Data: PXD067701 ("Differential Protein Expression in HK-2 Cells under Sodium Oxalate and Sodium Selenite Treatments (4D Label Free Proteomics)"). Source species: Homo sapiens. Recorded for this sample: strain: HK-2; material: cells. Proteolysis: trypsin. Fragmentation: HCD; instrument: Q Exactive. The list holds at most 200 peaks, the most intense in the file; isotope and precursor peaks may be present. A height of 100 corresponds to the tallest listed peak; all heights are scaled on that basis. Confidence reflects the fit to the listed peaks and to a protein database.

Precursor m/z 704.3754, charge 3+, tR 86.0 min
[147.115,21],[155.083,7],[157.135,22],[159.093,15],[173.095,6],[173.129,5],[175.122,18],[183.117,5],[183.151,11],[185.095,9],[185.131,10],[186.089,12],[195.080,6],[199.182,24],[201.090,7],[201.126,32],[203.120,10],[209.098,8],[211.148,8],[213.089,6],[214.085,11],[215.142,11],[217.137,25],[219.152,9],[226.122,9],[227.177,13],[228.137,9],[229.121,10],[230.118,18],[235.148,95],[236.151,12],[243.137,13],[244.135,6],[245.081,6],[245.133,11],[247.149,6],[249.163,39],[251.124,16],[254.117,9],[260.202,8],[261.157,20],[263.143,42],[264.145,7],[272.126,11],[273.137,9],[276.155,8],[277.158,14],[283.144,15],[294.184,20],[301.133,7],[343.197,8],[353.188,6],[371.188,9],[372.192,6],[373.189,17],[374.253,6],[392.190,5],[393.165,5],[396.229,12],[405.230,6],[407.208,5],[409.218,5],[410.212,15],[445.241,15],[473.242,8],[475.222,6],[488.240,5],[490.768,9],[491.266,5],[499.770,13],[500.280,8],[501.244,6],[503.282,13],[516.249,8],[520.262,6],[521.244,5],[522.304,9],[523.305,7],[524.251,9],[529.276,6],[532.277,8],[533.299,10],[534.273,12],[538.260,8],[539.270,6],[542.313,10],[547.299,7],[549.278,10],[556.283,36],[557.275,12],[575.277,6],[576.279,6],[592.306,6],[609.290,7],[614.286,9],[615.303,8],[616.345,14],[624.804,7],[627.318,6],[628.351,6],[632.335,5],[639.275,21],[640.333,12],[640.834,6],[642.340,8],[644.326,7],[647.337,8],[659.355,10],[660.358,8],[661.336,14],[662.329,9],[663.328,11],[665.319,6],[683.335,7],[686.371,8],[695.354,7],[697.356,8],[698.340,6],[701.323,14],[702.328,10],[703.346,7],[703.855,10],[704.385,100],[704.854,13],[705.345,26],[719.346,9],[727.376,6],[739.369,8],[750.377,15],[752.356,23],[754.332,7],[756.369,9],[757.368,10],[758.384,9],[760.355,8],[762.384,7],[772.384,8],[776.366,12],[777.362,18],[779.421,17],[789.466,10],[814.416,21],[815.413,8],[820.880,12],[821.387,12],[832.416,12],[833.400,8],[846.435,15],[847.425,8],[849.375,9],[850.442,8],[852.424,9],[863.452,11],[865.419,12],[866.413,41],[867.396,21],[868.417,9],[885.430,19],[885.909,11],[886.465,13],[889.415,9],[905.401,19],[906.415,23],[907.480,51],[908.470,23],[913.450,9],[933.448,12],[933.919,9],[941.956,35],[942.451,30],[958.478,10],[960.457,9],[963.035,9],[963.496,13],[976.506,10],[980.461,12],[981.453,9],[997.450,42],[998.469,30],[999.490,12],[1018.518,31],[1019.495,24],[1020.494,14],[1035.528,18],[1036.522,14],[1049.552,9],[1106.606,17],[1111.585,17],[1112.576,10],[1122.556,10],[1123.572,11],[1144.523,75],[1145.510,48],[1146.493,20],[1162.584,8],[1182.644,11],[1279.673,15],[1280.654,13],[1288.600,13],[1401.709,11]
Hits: {"LYPSSVGQPFQGAYLEINK": "99%"}
Modified residues: none | Molecular formula: C98H147N23O29 | Precursor mass error: +14.6 ppm | Bond coverage: 10 of 18 | Protein match: Unconventional myosin-Ib (MYO1B, O43795) | Location: 954-972 | Species: Homo sapiens | Measured neutral mass: 2110.104 Da | Order taken from the database: P3-V6, G7-Q8, P9-F10, G12-A13, Y14-L15, E16-I17
Peak annotations:
147.115: y1
261.157: y2
503.282: y4
779.421: y6
907.480: y8
1035.528: y9
1279.673: y11
640.333: y11++
999.490: y18++
277.158: b2
647.337: b6
832.416: b8
243.137: y4-H2O++
445.241: y8-H2O++
1018.518: y9-NH3
695.354: y12-H2O++
814.416: b8-H2O
249.163: a2
640.834: y11++ M+1
815.413: b8-H2O M+1
1036.522: y9 M+1